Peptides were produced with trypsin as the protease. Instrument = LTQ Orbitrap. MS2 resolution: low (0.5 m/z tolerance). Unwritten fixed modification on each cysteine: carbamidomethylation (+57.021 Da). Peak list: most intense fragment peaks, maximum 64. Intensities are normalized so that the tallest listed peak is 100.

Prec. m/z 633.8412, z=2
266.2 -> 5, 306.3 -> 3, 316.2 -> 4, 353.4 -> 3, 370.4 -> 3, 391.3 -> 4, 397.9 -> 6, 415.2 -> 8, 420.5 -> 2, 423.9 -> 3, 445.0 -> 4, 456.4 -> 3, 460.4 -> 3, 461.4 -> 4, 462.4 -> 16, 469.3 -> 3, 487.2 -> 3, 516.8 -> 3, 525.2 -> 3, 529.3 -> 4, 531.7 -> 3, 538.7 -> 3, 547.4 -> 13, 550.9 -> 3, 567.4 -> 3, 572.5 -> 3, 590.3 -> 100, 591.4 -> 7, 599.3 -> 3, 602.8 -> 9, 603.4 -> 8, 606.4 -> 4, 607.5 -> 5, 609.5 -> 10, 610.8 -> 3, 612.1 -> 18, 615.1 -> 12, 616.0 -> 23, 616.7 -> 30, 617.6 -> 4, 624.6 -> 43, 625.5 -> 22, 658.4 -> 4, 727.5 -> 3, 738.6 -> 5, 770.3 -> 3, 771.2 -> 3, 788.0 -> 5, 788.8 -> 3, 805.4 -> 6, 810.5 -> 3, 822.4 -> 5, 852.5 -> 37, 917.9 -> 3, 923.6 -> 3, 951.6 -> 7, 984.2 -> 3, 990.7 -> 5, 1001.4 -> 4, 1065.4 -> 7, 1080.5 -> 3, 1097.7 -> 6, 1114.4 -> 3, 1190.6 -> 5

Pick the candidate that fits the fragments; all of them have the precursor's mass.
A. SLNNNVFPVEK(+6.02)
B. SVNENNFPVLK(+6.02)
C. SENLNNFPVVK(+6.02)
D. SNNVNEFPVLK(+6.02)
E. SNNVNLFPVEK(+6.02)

Option D.

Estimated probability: 0.99
Identified fragments: [(266.2, "y(2)"), (316.2, "b(3)"), (415.2, "b(4)"), (462.4, "y(4)"), (529.3, "b(5)"), (590.3, "y(10)^2"), (609.5, "y(5)"), (624.6, "p-H2O^2"), (658.4, "b(6)"), (738.6, "y(6)"), (805.4, "b(7)"), (852.5, "y(7)"), (951.6, "y(8)"), (1001.4, "b(9)"), (1097.7, "b(10)-NH3")]